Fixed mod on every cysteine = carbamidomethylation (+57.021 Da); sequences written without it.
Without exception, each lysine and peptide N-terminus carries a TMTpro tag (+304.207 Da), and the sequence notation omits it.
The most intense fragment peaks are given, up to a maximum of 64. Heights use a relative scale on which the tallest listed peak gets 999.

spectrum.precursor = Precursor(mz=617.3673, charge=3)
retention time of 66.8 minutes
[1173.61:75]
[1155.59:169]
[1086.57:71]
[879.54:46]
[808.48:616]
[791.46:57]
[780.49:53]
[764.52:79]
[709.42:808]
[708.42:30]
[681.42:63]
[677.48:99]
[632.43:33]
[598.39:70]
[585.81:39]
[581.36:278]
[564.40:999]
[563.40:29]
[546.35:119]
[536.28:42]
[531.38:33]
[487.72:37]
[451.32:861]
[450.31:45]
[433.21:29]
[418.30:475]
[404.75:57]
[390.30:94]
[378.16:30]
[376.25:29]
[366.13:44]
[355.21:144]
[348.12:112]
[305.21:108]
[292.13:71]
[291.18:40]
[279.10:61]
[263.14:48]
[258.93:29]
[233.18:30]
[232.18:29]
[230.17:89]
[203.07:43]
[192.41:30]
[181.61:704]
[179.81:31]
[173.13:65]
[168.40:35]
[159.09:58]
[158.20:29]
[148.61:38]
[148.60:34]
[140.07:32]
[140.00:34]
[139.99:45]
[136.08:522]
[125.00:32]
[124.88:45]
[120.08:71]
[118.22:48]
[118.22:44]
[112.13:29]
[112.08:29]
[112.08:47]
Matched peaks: {"451.32": "y1 +K", "564.40": "y2 +L", "677.48": "y3 +I", "764.52": "y4 +S", "879.54": "y5 +D", "418.30": "b1 +I", "581.36": "b2 +Y", "709.42": "b3 +Q", "808.48": "b4 +V", "1086.57": "b6 +YD", "1173.61": "b7 +S", "791.46": "b4-NH3", "1155.59": "b7-H2O", "390.30": "a1", "681.42": "a3", "780.49": "a4", "203.07": "internal-DS", "263.14": "internal-VY", "279.10": "internal-YD", "292.13": "internal-YQ", "348.12": "internal-YDS-H2O", "366.13": "internal-YDS", "378.16": "internal-VYD", "136.08": "imm Y", "305.21": "tag ion"}
Best hit: IYQVYDSILK (99%)
Mods: only the fixed ones; Molecular formula: C75[13C]14H142N14[15N]4O23; Monoisotopic mass: 1849.0846 Da; Error: -2.5 ppm; Share of listed intensity explained: 71%; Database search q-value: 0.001; Precursor neutral mass: 1849.080 Da; Peptide ends: one end was not made by the enzyme; Residues the ladder does not order: none

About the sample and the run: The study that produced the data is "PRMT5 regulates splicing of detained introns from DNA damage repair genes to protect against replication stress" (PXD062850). Organism(s): Homo sapiens. The sample: material: Merkel cell carcinoma cells. The protease here was trypsin. Fragmentation: HCD; instrument: Orbitrap Eclipse.